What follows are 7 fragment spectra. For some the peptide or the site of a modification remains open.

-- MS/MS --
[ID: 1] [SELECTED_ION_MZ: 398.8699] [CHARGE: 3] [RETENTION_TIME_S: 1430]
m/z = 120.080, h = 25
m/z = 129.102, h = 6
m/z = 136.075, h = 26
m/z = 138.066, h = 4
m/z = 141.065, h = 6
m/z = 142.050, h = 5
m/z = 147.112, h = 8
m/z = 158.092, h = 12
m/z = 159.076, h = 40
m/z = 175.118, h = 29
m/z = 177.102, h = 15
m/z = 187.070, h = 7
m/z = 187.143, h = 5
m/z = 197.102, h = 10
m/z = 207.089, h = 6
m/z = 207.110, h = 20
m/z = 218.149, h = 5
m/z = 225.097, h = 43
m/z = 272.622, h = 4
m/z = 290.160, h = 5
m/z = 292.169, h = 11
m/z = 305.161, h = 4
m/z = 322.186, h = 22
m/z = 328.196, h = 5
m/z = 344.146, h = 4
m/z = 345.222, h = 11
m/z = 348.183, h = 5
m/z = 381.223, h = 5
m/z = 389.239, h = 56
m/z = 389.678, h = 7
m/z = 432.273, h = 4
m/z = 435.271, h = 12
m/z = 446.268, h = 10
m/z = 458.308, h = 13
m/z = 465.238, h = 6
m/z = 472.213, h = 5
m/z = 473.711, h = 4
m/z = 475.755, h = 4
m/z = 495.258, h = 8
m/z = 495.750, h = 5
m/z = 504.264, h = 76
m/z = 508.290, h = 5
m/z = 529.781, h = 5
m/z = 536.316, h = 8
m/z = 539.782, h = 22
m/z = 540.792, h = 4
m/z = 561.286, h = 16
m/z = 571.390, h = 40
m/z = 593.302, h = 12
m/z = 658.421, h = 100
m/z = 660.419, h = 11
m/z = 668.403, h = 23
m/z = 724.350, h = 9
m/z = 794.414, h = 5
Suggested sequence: DAGREETIFR isolated at M+1
Confidence: firm
Annotation: 120.08 is F immonium; 158.09 is y1-NH3; 159.08 is a2; 175.12 is y1; 187.07 is b2; 305.16 is y2-NH3; 322.19 is y2; 435.27 is y3; 472.21 is internal-GREE; 475.76 is y7 2+; 495.26 is y8-H2O 2+; 495.75 is y8-NH3 2+; 504.26 is y8 2+; 536.32 is y4; 539.78 is y9 2+

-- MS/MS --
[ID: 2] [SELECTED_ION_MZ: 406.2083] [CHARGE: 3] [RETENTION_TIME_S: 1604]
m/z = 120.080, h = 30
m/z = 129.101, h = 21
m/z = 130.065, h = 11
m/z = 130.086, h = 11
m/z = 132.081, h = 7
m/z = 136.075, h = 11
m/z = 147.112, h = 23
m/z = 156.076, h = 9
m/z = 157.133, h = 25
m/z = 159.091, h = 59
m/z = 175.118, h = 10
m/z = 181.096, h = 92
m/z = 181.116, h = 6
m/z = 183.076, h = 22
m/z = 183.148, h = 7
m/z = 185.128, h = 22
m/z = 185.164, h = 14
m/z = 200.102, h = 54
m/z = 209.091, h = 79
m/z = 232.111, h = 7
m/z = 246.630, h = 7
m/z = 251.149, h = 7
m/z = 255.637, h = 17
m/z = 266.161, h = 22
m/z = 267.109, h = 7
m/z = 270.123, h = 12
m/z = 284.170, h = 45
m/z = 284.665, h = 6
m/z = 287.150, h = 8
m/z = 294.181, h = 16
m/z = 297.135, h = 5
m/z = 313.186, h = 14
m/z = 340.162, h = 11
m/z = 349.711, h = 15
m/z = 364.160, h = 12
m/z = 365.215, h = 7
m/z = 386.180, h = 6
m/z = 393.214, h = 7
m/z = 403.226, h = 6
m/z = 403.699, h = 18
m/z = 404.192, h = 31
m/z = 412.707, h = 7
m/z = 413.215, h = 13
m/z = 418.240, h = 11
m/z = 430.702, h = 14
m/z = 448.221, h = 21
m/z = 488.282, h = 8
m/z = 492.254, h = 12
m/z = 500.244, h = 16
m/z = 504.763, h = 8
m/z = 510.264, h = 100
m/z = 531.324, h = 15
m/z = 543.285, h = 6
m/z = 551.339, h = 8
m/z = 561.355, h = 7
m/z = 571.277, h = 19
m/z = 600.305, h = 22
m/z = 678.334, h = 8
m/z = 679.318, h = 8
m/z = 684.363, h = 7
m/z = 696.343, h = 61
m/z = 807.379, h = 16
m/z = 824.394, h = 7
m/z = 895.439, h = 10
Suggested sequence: [-18.0106]-EPLAQWPEHK
Confidence: fair
Annotation: 129.10 is y1-H2O; 130.09 is y1-NH3; 147.11 is y1; 157.13 is internal-LA-CO; 159.09 is W immonium; 181.10 is a2; 185.13 is internal-LA; 200.10 is internal-AQ; 209.09 is b2; 246.63 is y4-H2O 2+; 255.64 is y4 2+; 266.16 is y2-H2O; 267.11 is internal-EH; 284.17 is y2; 294.18 is a3; 313.19 is internal-LAQ; 340.16 is y5-NH3 2+; 364.16 is internal-PEH; 365.22 is a4; 386.18 is internal-AQW; 393.21 is b4; 403.70 is y6-H2O 2+; 404.19 is y6-NH3 2+; 412.71 is y6 2+; 413.22 is y3; 448.22 is y7 2+; 492.25 is y4-H2O; 504.76 is y8 2+; 510.26 is y4; 678.33 is y5-H2O; 679.32 is y5-NH3; 696.34 is y5; 807.38 is y6-NH3; 824.39 is y6; 895.44 is y7

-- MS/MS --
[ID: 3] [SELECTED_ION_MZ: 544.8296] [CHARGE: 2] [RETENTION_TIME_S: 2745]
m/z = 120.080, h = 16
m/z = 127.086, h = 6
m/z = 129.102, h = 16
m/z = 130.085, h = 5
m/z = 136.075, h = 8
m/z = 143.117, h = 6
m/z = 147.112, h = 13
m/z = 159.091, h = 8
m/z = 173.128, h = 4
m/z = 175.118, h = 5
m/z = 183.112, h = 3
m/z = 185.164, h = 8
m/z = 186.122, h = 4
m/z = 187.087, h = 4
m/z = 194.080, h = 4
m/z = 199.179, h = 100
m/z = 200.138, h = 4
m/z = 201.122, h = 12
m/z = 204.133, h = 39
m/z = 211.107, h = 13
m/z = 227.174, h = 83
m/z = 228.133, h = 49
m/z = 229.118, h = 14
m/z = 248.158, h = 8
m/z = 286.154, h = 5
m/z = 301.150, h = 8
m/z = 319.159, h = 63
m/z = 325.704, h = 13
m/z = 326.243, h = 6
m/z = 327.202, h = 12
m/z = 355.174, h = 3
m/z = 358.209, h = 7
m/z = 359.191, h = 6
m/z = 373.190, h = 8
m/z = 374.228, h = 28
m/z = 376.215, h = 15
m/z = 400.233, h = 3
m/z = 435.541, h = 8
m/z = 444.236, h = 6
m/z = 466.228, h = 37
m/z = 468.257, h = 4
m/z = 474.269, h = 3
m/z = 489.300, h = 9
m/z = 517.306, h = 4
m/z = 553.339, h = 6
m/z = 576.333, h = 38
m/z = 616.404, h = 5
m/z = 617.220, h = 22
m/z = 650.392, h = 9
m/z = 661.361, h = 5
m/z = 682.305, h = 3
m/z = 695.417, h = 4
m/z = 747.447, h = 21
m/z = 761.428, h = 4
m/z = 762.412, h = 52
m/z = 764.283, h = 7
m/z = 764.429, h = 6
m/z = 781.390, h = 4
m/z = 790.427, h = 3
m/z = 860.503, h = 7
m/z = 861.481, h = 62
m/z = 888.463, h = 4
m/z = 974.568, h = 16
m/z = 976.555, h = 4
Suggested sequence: ILVWSIQTK isolated at M+1
Confidence: firm
Annotation: 129.10 is y1-H2O; 130.09 is y1-NH3; 147.11 is y1; 159.09 is W immonium; 173.13 is internal-SI-CO; 183.11 is internal-SI-H2O; 199.18 is a2; 201.12 is internal-SI; 227.17 is b2; 248.16 is y2; 286.15 is internal-VW; 326.24 is b3; 358.21 is y3-H2O; 359.19 is y3-NH3; 376.22 is y3; 489.30 is y4; 576.33 is y5; 762.41 is y6; 861.48 is y7; 974.57 is y8

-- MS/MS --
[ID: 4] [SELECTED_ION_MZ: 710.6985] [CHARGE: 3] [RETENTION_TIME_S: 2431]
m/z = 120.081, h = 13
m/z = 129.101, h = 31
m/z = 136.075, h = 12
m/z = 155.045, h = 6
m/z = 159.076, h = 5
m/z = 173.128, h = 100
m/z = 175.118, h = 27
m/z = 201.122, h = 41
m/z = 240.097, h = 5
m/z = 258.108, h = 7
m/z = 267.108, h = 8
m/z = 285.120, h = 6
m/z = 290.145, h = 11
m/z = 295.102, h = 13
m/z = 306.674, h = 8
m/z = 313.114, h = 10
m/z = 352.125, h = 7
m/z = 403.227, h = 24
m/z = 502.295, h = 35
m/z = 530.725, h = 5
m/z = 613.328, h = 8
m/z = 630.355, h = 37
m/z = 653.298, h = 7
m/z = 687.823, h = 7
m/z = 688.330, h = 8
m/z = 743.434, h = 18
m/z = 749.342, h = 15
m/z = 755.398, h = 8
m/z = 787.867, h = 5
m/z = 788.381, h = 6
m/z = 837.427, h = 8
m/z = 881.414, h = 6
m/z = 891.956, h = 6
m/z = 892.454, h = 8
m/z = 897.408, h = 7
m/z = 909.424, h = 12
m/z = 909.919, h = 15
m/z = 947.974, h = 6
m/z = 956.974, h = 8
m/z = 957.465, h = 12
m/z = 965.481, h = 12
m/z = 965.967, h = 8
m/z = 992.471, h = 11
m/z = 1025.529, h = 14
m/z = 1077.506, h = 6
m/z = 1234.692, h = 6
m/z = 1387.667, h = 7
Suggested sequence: TVEQYKNELN[-17.0265]GQLQVLDR
Confidence: tentative
Not ruled out: TVEQYKNELNGQ[-17.0265]LQVLDR, speculative
Positional isomers that this scan does not fully resolve.
Annotation (best match): 136.08 is Y immonium; 155.05 is internal-N[-17.0265]G; 173.13 is a2; 175.12 is y1; 201.12 is b2; 240.10 is internal-EQ-H2O; 258.11 is internal-EQ; 290.15 is y2; 306.67 is y5-H2O 2+; 403.23 is y3; 502.30 is y4; 613.33 is y5-NH3; 630.36 is y5; 743.43 is y6; 755.40 is y13 2+; 891.96 is y15-H2O 2+; 892.45 is y15-NH3 2+; 956.97 is y16-NH3 2+; 965.48 is y16 2+; 992.47 is b8; 1025.53 is y9

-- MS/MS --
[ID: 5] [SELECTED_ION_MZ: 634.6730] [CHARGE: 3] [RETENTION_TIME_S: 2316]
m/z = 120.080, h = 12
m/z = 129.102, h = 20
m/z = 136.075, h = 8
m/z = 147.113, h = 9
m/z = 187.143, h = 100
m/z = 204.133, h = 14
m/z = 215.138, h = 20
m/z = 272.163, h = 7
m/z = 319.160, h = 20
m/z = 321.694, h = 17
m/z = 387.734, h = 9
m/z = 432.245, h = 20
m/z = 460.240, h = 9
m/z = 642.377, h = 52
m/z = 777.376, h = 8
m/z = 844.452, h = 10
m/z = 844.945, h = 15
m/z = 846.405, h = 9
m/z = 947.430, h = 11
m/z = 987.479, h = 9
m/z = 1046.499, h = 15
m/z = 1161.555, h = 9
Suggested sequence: TLGSETKTDVEVPIIN[+0.9840]GK
Confidence: good
Annotation: 129.10 is y1-H2O; 147.11 is y1; 187.14 is a2; 204.13 is y2; 215.14 is b2; 272.16 is b3; 319.16 is y3; 321.69 is y6 2+; 432.25 is y4; 460.24 is internal-ETKT; 642.38 is y6; 844.45 is y16 2+; 1161.56 is b11

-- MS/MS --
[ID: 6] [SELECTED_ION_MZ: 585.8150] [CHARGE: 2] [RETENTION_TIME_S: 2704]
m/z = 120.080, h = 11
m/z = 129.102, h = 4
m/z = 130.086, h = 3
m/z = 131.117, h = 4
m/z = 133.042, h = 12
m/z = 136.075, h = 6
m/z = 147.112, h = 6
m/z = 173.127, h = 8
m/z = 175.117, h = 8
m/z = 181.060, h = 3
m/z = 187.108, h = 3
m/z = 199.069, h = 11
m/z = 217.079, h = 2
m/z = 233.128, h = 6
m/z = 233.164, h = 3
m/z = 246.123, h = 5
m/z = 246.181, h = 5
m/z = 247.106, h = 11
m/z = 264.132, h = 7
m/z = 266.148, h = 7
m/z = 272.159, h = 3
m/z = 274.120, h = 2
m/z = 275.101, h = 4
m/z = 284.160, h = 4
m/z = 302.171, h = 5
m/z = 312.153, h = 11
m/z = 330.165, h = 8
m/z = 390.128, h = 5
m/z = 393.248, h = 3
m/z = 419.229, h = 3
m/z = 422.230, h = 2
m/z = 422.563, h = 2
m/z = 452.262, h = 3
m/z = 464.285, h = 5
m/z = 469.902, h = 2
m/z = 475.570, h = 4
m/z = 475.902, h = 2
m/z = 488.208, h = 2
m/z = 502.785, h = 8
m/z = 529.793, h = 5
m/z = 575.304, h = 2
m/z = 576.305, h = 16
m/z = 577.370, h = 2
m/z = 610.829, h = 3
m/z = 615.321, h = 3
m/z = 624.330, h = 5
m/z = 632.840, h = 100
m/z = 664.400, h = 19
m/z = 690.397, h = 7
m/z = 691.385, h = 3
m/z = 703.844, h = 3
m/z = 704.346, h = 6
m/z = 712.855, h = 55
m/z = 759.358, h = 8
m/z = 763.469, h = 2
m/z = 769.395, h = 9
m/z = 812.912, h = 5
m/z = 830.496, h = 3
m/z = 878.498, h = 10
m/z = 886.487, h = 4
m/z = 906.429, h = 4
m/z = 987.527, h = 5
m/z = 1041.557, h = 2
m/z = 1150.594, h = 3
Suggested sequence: QYDVSLAFVK isolated at M+1
Confidence: firm
Annotation: 120.08 is F immonium; 129.10 is y1-H2O; 130.09 is y1-NH3; 136.08 is Y immonium; 147.11 is y1; 246.18 is y2; 264.13 is a2; 272.16 is internal-SLA; 274.12 is b2-H2O; 275.10 is b2-NH3; 390.13 is b3-NH3; 393.25 is y3; 419.23 is internal-SLAF; 464.29 is y4; 488.21 is b4-H2O; 576.31 is prec-H2O 2+; 577.37 is y5; 664.40 is y6; 759.36 is b7-H2O; 763.47 is y7; 878.50 is y8; 906.43 is b8-H2O; 1041.56 is y9

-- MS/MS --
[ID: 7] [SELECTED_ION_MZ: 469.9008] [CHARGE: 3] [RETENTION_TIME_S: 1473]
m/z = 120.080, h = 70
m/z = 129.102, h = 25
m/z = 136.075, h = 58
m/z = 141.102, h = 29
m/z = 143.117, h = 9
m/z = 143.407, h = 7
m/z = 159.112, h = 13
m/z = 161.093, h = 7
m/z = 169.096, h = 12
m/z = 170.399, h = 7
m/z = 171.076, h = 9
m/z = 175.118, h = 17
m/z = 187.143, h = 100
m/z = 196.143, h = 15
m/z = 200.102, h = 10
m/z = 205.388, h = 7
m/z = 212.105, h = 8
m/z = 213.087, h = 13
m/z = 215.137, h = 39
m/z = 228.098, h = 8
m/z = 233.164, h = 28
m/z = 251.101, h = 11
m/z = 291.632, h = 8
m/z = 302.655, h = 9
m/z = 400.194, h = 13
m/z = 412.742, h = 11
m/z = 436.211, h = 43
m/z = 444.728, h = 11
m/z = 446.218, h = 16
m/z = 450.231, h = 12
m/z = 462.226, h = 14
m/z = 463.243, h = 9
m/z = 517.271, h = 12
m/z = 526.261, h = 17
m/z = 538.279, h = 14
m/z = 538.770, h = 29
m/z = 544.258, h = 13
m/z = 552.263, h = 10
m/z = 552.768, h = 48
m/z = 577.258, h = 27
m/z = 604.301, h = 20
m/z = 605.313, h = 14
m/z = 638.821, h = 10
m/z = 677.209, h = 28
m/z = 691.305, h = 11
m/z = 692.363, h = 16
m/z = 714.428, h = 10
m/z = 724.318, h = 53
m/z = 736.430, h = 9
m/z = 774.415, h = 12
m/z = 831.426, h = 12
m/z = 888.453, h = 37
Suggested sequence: APSTYGGGLS[-18.0106]VSSSR
Confidence: speculative
Not ruled out: APSTYGGGLSVS[-18.0106]SSR, speculative; APSTYGGGLSVSSS[-18.0106]R, speculative; APSTYGGGLSVSS[-18.0106]SR, speculative
Positional isomers that this scan does not fully resolve.
Annotation (best match): 136.08 is Y immonium; 141.10 is a2; 169.10 is b2; 175.12 is y1; 302.66 is y6 2+; 436.21 is y4; 444.73 is y10 2+; 446.22 is y14 3+; 517.27 is y5-H2O; 526.26 is y11 2+; 577.26 is b6; 604.30 is y6; 691.31 is b8; 774.42 is y8; 831.43 is y9; 888.45 is y10

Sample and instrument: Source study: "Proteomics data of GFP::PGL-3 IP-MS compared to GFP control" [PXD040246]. organism=Caenorhabditis elegans. Conditions of this sample: material: embryos; treatment: heat stress (26 °C); extract: GFP-Trap immunoprecipitation. The peptides come from proteins digested with trypsin. Which instrument and fragmentation? Orbitrap Exploris 480 and HCD.